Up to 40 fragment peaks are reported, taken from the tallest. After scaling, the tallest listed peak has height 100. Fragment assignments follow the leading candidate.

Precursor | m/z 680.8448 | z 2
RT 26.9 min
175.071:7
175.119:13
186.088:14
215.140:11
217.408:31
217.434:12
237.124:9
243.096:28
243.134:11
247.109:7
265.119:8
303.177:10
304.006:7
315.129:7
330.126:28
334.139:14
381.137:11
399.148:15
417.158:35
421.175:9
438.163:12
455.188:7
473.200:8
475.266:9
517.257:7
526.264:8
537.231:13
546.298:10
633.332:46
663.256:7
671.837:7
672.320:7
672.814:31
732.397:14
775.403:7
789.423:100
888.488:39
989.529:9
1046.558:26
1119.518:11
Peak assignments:
m/z 175.119: y1 +R
m/z 303.177: y2 +Q
m/z 475.266: y4 +AT
m/z 546.298: y5 +A
m/z 633.332: y6 +S
m/z 732.397: y7 +V
m/z 789.423: y8 +G
m/z 888.488: y9 +V
m/z 989.529: y10 +T
m/z 1046.558: y11 +G
m/z 186.088: b2 +AN
m/z 315.129: b3 +E
m/z 473.200: b5 +GT
m/z 455.188: b5-H2O
m/z 671.837: prec-H2O^2
m/z 672.320: prec-NH3^2
Peptide: ANEGTVGVSAATQR (prob. 0.99)
Error: +0.6 ppm; Matched intensity: 49%; Bond coverage: 11 of 13; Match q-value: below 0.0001

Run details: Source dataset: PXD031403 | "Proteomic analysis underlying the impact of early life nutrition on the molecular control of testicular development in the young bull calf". The sample was obtained from Bos taurus. Sample conditions: material: testes parenchyma. Protein cleavage by trypsin. Fragmentation: HCD; instrument: Q Exactive.